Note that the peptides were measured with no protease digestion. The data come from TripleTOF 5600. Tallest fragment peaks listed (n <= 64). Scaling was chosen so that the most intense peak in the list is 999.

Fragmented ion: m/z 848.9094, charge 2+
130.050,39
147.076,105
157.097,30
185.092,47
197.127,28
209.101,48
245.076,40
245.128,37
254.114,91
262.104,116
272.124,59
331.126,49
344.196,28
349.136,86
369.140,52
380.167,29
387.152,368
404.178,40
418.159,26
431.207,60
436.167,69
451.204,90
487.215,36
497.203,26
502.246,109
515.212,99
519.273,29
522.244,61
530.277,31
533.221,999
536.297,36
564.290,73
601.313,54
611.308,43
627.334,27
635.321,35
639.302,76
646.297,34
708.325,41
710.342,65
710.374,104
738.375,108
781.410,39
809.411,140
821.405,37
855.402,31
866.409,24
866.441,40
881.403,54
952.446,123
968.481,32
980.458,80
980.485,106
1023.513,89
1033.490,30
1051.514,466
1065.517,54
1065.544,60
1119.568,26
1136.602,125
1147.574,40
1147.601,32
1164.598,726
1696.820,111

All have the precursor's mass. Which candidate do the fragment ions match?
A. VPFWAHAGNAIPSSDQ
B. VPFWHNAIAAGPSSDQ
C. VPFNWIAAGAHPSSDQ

A.

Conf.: 0.99
Ion assignments: 130.050 y1-NH3, 147.076 y1, 157.097 internal-PS-CO, 185.092 internal-PS, 197.127 b2, 245.076 y2-NH3, 245.128 internal-PF, 254.114 internal-PSS-H2O, 262.104 y2, 272.124 internal-PSS, 331.126 y3-H2O, 344.196 b3, 349.136 y3, 380.167 internal-HAGN, 387.152 internal-PSSD, 418.159 y4-H2O, 431.207 internal-PFW, 436.167 y4, 502.246 internal-PFWA, 515.212 y5-H2O, 530.277 b4, 533.221 y5, 601.313 b5, 639.302 internal-PFWAH, 646.297 y6, 710.342 internal-PFWAHA, 710.374 a6, 738.375 b6, 809.411 b7, 866.441 b8, 980.485 b9, 1023.513 a10, 1033.490 b10-H2O, 1051.514 b10, 1136.602 a11, 1147.574 b11-NH3, 1164.598 b11, 1696.820 precursor